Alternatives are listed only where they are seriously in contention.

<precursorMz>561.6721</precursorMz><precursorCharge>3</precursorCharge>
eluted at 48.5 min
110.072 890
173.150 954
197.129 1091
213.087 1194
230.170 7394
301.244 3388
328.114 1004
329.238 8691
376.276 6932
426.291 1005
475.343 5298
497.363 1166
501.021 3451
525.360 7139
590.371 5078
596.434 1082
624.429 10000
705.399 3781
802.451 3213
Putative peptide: [TMT6plex]-VPVVLGSPDDVK[TMT6plex], probability 99%
Molecular formula: C71[13C]8H133N15[15N]2O22 | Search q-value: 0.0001 | Protein: Fructose-1,6-bisphosphatase 1 (fbp1b, Q7T337) | Residues: 315-326 | Precursor neutral mass: 1681.994 Da
Ion assignments:
110.072 890 = unassigned
173.150 954 = unassigned
197.129 1091 = int(PV)
213.087 1194 = int(PD)
230.170 7394 = whole tag
301.244 3388 = a1
328.114 1004 = int(PDD)
329.238 8691 = b1
376.276 6932 = y1
426.291 1005 = b2
475.343 5298 = y2
497.363 1166 = a3
501.021 3451 = unassigned
525.360 7139 = b3
590.371 5078 = y3
596.434 1082 = a4
624.429 10000 = b4
705.399 3781 = y4
802.451 3213 = y5

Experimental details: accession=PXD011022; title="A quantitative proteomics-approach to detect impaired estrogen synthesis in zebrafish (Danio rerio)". The sample is from Danio rerio. Experimental condition: material: liver; time: 21 days exposure. The digesting enzyme was trypsin. The instrument was Q Exactive.